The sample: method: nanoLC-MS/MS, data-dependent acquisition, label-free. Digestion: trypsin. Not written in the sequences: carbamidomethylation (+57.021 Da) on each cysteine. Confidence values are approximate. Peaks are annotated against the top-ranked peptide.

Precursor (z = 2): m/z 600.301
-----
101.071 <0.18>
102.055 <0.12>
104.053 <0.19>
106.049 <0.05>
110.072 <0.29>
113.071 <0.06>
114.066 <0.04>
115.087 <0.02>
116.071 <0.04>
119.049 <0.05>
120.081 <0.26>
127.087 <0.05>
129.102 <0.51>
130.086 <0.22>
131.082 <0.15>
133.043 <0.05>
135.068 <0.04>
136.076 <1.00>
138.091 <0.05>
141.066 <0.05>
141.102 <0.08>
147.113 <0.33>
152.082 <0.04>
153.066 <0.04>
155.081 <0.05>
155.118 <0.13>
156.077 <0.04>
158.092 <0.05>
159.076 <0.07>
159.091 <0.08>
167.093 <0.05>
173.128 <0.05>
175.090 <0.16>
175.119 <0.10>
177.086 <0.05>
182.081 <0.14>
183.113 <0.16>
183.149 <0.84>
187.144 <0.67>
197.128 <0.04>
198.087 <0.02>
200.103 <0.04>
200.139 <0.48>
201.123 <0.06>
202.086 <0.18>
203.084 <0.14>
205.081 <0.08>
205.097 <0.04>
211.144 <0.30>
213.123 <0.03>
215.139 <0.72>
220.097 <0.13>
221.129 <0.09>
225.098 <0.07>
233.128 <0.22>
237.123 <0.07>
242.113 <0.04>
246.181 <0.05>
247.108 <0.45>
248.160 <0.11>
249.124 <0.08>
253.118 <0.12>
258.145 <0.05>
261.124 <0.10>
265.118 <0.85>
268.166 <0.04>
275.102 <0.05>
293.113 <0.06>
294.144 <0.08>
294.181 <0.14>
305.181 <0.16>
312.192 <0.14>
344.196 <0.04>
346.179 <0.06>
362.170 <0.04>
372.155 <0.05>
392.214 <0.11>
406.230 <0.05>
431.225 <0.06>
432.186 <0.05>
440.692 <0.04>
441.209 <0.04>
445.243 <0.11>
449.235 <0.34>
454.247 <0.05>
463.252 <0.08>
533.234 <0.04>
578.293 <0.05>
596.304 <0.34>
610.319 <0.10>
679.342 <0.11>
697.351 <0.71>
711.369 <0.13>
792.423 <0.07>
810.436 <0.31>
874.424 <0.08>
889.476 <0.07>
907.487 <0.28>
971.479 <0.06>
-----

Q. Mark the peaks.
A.
102.055: a1
120.081: immonium F
129.102: y1-H2O
130.086: y1-NH3
136.076: immonium Y
147.113: y1
248.160: y2
265.118: a2
275.102: b2-H2O
293.113: b2
294.181: PLT-H2O internal
305.181: y3
312.192: PLT internal
362.170: a3
372.155: b3-H2O
392.214: y4
431.225: y5-H2O
445.243: y9-H2O^2
449.235: y5
454.247: y9^2
578.293: y6-H2O
596.304: y6
679.342: y7-H2O
697.351: y7
792.423: y8-H2O
810.436: y8
889.476: y9-H2O
907.487: y9

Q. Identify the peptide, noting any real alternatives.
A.
1) EYPLTFGSGTK (high, 99%)